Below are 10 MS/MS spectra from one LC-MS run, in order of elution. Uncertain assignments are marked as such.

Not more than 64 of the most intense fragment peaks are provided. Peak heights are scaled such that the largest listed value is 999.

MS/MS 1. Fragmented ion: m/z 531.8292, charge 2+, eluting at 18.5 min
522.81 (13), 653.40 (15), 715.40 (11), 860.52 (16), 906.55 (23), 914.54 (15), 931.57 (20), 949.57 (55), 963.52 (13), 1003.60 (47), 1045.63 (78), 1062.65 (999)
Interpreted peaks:
y6: 653.40
y8 +PR: 906.55
b7: 860.52
b8 +A: 931.57
b6-NH3: 715.40
b8-NH3: 914.54
p: 1062.65
Plausible peptides:
1. RPRPPQKAL [probable]
Mass error: -1.8 ppm; Cleavages seen: 4 of 8; Protein's organism: Homo sapiens; Precursor neutral mass: 1061.644 Da

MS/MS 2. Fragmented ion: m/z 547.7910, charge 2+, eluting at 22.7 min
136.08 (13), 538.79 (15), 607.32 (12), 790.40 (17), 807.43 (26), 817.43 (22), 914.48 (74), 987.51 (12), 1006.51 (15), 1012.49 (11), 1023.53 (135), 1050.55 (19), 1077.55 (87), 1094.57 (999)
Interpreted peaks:
y5: 607.32
b6: 807.43
y7-NH3: 817.43
y8-NH3: 914.48
b6-NH3: 790.40
b8-H2O: 987.51
p-H2O²⁺: 538.79
p: 1094.57
Y immonium: 136.08
Plausible peptides:
1. YPARYRPTA [probable]
Mass error: +0.5 ppm; Cleavages seen: 2 of 8; Protein's organism: Homo sapiens; Precursor neutral mass: 1093.567 Da

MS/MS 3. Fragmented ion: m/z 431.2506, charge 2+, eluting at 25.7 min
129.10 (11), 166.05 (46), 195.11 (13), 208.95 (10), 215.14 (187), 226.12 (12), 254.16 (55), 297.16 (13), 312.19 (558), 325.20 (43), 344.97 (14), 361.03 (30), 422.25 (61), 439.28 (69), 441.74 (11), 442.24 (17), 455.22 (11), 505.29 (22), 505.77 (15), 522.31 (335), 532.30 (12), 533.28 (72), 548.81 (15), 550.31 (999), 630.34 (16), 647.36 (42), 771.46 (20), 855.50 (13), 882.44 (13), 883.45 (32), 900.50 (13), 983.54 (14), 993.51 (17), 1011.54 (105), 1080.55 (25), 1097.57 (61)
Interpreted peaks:
y2 +PV: 215.14
y3 +P: 312.19
b2 +RP: 254.16
b3 +A: 325.20
b4 +P: 422.25
b5 +Q: 550.31
b6 +P: 647.36
b5-H2O: 532.30
b5-NH3: 533.28
b6-NH3: 630.34
a5: 522.31
internal PP: 195.11
internal PQ: 226.12
internal APQ: 297.16
Plausible peptides:
1. RPAPQPPV [confident]
Mass error: -0.2 ppm; Cleavages seen: 5 of 7; Protein's organism: Homo sapiens; Precursor neutral mass: 860.487 Da

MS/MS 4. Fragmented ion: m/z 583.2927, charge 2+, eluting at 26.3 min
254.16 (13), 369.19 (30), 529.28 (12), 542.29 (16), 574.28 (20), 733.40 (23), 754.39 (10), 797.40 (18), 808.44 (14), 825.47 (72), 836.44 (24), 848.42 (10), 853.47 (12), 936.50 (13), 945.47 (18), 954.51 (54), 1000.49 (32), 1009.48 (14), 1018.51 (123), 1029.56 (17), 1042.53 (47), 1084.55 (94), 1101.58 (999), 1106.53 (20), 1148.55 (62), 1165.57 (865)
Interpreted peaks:
y6: 797.40
y8 +PD: 1009.48
b2 +RP: 254.16
b3 +D: 369.19
b6 +RQT: 754.39
b7 +V: 853.47
b8 +M[Oxidation]: 1000.49
y6-CH4SO: 733.40
y7-CH4SO: 848.42
y8-CH4SO: 945.47
b7-NH3: 836.44
b8-CH4SO: 936.50
a7: 825.47
p-H2O²⁺: 574.28
p: 1165.57
Plausible peptides:
1. RPDRQTVM[Oxidation]F [probable]
Mass error: -0.1 ppm; Cleavages seen: 6 of 8; Protein's organism: Homo sapiens; Precursor neutral mass: 1164.571 Da

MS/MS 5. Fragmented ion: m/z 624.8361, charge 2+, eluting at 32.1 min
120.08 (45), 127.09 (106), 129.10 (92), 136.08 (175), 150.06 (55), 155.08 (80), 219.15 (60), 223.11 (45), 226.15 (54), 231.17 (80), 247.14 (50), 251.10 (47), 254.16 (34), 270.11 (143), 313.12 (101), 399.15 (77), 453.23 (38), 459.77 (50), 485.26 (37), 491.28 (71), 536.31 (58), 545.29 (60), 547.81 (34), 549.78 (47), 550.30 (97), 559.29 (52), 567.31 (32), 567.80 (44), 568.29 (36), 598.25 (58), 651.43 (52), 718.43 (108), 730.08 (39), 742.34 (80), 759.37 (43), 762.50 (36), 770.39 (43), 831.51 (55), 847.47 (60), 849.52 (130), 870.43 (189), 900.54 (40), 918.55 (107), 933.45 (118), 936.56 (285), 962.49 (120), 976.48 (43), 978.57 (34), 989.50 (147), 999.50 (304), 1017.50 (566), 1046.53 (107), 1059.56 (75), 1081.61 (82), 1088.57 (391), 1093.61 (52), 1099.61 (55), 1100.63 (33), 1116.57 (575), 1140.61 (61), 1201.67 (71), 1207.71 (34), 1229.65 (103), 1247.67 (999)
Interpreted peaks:
y1 +M: 150.06
y2 +Y: 313.12
y5 +PTS: 598.25
b2 +KP: 226.15
b6: 651.43
b8 +PT: 849.52
b9 +S: 936.56
b10 +Y: 1099.61
b8-H2O: 831.51
b9-H2O: 918.55
b9-H2O²⁺: 459.77
b10-H2O: 1081.61
Y immonium: 136.08
Plausible peptides:
1. KPKPLSPTSYM [confident]
Mass error: -0.6 ppm; Cleavages seen: 5 of 10; Protein's organism: Homo sapiens; Precursor neutral mass: 1247.658 Da
Probably mixed in: GPDESKQKFVL (2+), giving b2 155.08, y2 231.17, b3 270.11, b4 399.15, b7 742.34, b8 870.43, b9 1017.50, b10 1116.57

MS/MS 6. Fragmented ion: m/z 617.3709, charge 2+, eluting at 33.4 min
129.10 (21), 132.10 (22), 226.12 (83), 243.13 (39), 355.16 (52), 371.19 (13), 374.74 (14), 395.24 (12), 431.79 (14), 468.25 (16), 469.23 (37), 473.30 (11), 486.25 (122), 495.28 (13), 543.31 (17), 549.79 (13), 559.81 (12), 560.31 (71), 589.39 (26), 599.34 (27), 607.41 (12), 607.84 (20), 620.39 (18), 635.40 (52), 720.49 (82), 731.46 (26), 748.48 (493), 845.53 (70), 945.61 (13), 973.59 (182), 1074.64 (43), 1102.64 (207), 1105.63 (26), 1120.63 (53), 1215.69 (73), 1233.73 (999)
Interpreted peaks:
y1 +L: 132.10
y4 +PQE: 486.25
y5 +L: 599.34
y10: 1105.63
b6: 635.40
b7 +L: 748.48
b7²⁺: 374.74
b8 +P: 845.53
b9 +Q: 973.59
b10 +E: 1102.64
y2-H2O: 243.13
y3-H2O: 371.19
y4-H2O: 468.25
y4-NH3: 469.23
b7-NH3: 731.46
a6: 607.41
a7: 720.49
a10: 1074.64
p: 1233.73
internal PQ: 226.12
internal PQE: 355.16
internal PRGPVL: 620.39
Plausible peptides:
1. KPRGPVLPQEL [confident]
Mass error: +2.5 ppm; Cleavages seen: 6 of 10; Protein's organism: Homo sapiens; Precursor neutral mass: 1232.727 Da

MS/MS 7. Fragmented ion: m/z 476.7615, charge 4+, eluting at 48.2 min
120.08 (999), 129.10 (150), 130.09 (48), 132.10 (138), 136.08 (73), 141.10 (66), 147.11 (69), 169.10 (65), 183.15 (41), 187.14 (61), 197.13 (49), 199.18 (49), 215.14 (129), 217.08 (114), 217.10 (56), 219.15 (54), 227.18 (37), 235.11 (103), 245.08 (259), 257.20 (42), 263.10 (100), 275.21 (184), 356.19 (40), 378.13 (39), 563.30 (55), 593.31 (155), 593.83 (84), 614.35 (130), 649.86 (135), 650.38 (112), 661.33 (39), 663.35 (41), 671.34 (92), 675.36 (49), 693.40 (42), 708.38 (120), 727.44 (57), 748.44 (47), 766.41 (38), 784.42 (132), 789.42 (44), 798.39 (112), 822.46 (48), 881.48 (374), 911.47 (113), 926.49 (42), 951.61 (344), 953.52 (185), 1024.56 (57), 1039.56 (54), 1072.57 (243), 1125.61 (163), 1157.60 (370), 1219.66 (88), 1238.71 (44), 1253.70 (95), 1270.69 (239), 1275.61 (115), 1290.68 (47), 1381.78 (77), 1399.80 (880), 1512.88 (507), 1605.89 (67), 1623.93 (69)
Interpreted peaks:
y1 +K: 147.11
y2 +K: 275.21
y6: 822.46
y8 +HL: 1072.57
y11 +TLL: 1399.80
y12 +L: 1512.88
b2 +FD: 263.10
b10: 1238.71
y1-H2O: 129.10
y1-NH3: 130.09
y2-H2O: 257.20
y11-H2O: 1381.78
y12-NH3²⁺: 748.44
y13-H2O: 1623.93
b11-H2O²⁺: 675.36
a2: 235.11
F immonium: 120.08
Plausible peptides:
1. FDELTLLHLREFDKK [confident]
Mass error: -1.8 ppm; Cleavages seen: 8 of 14; Protein's organism: Homo sapiens; Precursor neutral mass: 1903.017 Da

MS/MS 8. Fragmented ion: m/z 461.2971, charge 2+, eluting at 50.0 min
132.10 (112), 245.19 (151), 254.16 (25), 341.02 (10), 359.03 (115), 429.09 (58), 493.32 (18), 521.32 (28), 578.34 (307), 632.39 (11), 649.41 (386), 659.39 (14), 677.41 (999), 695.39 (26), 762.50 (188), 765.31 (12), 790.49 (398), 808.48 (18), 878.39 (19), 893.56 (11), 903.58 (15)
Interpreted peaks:
y1 +L: 132.10
y2 +L: 245.19
b2 +RP: 254.16
b5 +GPI: 521.32
b6 +G: 578.34
b7 +V: 677.41
b8 +L: 790.49
b7-H2O: 659.39
a5: 493.32
a7: 649.41
a8: 762.50
Plausible peptides:
1. RPGPIGVLL [likely]
2. RPPNIVLI [unlikely]
The evidence is split between these peptides.
Precursor neutral mass: 920.580 Da

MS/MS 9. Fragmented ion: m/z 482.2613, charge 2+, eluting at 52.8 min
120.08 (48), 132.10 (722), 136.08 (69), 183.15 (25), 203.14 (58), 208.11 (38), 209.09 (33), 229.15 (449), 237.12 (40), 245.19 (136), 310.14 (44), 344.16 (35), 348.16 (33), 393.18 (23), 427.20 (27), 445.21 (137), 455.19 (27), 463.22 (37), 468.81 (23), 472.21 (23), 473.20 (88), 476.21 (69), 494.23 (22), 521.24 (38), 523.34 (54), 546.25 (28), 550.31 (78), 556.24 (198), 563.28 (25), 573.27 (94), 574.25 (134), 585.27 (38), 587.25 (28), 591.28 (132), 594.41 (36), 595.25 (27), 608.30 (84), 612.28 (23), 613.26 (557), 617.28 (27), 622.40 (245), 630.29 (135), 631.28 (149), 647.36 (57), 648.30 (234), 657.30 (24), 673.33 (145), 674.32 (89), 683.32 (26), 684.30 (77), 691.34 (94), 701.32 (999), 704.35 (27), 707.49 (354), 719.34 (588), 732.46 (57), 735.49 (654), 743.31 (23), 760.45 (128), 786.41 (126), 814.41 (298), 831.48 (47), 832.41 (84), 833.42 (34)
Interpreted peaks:
y1 +I: 132.10
y2 +I: 245.19
b5: 591.28
b6 +G: 648.30
b7 +A: 719.34
b2-H2O: 208.11
b2-NH3: 209.09
b3-NH3: 310.14
b4-H2O: 472.21
b4-NH3: 473.20
b5-H2O: 573.27
b5-NH3: 574.25
b6-H2O: 630.29
b6-NH3: 631.28
b7-H2O: 701.32
b8-H2O: 814.41
a5: 563.28
a7: 691.34
internal YTGA: 393.18
internal PTYT: 463.22
Y immonium: 136.08
Plausible peptides:
1. QPTYTGAII [confident]
Mass error: +0.8 ppm; Cleavages seen: 4 of 8; Protein's organism: Homo sapiens; Precursor neutral mass: 962.508 Da

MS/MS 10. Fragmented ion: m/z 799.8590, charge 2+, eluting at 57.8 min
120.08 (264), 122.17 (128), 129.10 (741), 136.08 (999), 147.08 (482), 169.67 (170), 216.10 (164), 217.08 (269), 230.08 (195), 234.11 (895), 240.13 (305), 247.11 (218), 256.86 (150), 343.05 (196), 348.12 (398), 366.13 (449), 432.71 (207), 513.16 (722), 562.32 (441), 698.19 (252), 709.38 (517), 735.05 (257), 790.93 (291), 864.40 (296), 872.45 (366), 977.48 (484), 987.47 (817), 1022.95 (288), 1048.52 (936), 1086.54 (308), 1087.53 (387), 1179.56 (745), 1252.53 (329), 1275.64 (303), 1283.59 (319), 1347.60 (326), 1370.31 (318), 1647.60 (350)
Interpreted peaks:
y1 +Q: 147.08
y2 +S: 234.11
y5 +KSI: 562.32
y6 +F: 709.38
y7 +Y: 872.45
y8 +D: 987.47
y9 +V: 1086.54
b3 +DSY: 366.13
b4 +M[Oxidation]: 513.16
b10: 1252.53
y2-H2O: 216.10
y2-NH3: 217.08
b3-H2O: 348.12
b11-H2O: 1347.60
internal M[Oxidation]V: 247.11
F immonium: 120.08
Y immonium: 136.08
Plausible peptides:
1. DSYM[Oxidation]VDYFKSISQ [confident]
Mass error: +4.0 ppm; Cleavages seen: 9 of 12; Protein's organism: Homo sapiens; Precursor neutral mass: 1597.703 Da

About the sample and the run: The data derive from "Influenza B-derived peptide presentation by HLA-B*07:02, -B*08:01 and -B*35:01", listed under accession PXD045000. Sample from Homo sapiens. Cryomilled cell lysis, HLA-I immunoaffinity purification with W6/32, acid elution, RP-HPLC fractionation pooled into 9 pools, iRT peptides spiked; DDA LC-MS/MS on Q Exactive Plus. Recorded for this sample: strain: C1R.B*07:02; material: B-lymphoblastoid cells; genotype: transfected with HLA-B*07:02; treatment: uninfected; extract: HLA class I peptides immunopurified with W6/32 antibody; fraction: pool 7. Digestion protocol: none (no protease).